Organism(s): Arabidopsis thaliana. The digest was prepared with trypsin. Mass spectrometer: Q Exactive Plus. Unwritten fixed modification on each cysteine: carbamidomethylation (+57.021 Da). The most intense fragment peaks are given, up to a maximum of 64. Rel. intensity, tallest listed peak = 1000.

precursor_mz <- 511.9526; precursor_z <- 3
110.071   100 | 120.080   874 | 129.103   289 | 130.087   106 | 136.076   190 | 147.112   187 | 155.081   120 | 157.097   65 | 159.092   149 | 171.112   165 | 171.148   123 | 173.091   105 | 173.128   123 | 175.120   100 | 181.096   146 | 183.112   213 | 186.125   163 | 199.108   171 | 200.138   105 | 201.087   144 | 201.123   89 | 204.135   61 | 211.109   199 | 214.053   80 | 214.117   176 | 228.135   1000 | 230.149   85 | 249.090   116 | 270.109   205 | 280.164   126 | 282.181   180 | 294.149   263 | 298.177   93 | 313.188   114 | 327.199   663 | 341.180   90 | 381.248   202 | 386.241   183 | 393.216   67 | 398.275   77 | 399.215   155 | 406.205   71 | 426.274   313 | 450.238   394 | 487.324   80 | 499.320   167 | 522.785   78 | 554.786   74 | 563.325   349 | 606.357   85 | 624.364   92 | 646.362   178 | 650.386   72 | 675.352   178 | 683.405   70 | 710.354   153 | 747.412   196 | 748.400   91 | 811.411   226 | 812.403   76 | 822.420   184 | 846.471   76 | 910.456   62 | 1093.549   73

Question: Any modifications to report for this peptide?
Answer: Yes, the peptide bears oxidation on M9 and oxidation on M13.

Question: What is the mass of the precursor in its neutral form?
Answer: That works out to 1532.836 Da: (m/z − 1.00728) × 3.

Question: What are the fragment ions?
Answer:
- 129.10: y1-H2O
- 130.09: y1-NH3
- 147.11: y1
- 200.14: a2
- 211.11: b2-NH3
- 228.14: b2
- 230.15: y2-CH4SO
- 280.16: int(VPT-H2O)
- 294.15: y2
- 298.18: int(VPT)
- 313.19: int(NVV)
- 327.20: b3
- 386.24: y4-CH4SO
- 393.22: y3
- 398.28: a4
- 406.21: y7++
- 426.27: b4
- 450.24: y4
- 499.32: y5-CH4SO
- 554.79: y10++
- 563.33: y5
- 606.36: b6-H2O
- 624.36: b6
- 646.36: y6-CH4SO
- 710.35: y6
- 811.41: y7
- 846.47: y8-CH4SO
- 910.46: y8

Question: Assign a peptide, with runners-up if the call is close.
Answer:
  LNVVPTVTM[+15.9949]LGVM[+15.9949]K (0.99)

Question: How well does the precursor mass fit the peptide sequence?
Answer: The theoretical m/z is 511.9508, which gives an error of +3.5 ppm.

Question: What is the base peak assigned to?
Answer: m/z: 228.135 | Ion: b2 | Description: the first 2 residues (LN), charge 1+